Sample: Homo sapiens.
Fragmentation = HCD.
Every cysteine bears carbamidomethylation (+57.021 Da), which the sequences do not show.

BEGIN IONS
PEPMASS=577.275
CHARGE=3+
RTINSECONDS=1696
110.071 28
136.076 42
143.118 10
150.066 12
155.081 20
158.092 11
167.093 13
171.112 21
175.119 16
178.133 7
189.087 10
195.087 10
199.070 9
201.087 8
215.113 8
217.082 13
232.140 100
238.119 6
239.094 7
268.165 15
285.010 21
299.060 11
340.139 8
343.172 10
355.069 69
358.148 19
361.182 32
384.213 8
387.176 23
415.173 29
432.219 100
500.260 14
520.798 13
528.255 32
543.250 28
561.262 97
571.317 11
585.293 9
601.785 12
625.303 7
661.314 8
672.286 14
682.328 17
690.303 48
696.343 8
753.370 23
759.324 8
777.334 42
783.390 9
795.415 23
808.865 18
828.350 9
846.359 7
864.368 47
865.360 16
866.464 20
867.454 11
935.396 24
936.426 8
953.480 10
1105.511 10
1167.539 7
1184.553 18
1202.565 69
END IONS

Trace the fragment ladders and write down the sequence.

Precursor record: m/z 577.275 | charge 3+ | neutral mass 1728.803 Da.

y ladder as read from the C-terminus, with water plus a proton (19.018) as the base:
y1 175.119: +156.101 = R
y2 232.140: +57.021 = G
y3 361.182: +129.042 = E
y4 432.219: +71.037 = A
y5 561.262: +129.043 = E
y6 690.303: +129.041 = E
y7 777.334: +87.031 = S
y8 864.368: +87.034 = S
y9 935.396: +71.028 = A
y11 1105.511: +170.115 = a gap that could be A + V, or G + L/I
y12 1202.565: +97.054 = P
Subtract the last y ion from the whole peptide (MH+): 527.25 = a stretch of undetermined residues

For the b series, read from the N-terminus and start from a proton (1.007):
b2 171.112: +170.105 = a gap that could be A + V, or G + L/I
b(n) 528.255: +357.143 = a stretch of undetermined residues
b(n) 625.303: +97.048 = P
b(n) 682.328: +57.025 = G
b(n) 795.415: +113.087 = L/I
b(n) 953.480: +158.065 = a gap that could be A + S, or G + T

Sequence with mass gaps: <gap 170.105><gap 357.143>PGLASSEEAEGR. Any L could be I.

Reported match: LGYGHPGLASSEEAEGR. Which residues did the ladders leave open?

LG accounts for the 170.105 gap (calc. 170.106).
YGH accounts for the 357.143 gap (calc. 357.144).
Calculated mass 1728.807 Da; observed 1728.803 Da.

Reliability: almost certain, 99%
Ion assignments:
ion	m/z
immonium H	110.071
immonium Y	136.076
a2	143.118
PG internal	155.081
y1-NH3	158.092
GH-CO internal	167.093
b2	171.112
y1	175.119
SE-CO internal	189.087
GH internal	195.087
SE-H2O internal	199.070
EA internal	201.087
y2-NH3	215.113
SE internal	217.082
y2	232.140
PGL internal	268.165
y3-H2O	343.172
YGH internal	358.148
y3	361.182
GYGH internal	415.173
y4	432.219
a5	500.260
b5	528.255
y5-H2O	543.250
y5	561.262
y12 2+	601.785
b6	625.303
y13-H2O 2+	661.314
y6-H2O	672.286
b7	682.328
y6	690.303
y7-H2O	759.324
y7	777.334
b8	795.415
y16 2+	808.865
y8-H2O	846.359
y8	864.368
y9	935.396
b10	953.480
y11	1105.511
y12-H2O	1184.553
y12	1202.565